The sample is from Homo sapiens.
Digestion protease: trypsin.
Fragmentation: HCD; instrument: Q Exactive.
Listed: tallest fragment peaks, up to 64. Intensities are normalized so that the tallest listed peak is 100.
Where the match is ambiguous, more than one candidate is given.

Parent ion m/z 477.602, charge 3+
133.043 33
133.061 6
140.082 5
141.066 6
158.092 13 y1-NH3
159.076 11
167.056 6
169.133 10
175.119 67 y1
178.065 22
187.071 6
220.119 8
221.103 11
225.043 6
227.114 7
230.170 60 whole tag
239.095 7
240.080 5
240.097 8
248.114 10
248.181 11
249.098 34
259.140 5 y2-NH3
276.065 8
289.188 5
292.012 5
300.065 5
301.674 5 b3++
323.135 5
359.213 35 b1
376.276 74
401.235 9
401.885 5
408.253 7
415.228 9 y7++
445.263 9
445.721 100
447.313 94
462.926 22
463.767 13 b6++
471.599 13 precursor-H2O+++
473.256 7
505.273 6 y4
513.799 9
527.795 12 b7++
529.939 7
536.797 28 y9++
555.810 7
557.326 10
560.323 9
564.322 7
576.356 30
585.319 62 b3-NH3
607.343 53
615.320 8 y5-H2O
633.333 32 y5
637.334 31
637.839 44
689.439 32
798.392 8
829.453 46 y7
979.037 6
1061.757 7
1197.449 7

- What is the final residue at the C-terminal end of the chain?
  That is arginine (R).

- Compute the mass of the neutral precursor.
  Result 1429.784 Da; calc: (m/z − 1.00728) × 3.

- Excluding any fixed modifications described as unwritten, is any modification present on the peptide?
  Modified: yes (a TMT 6/10/11-plex tag on the N-terminus).

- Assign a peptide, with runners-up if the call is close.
  [+229.1629]-ESRPVQQTTR
Conf.: 99%

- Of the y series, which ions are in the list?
  y1, y4, y5, y7 and y9.

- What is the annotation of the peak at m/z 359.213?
  The ion at m/z 359.213 is b1, corresponding to the first residue (E), charge 1+.

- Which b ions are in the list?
  b1, b3, b6 and b7.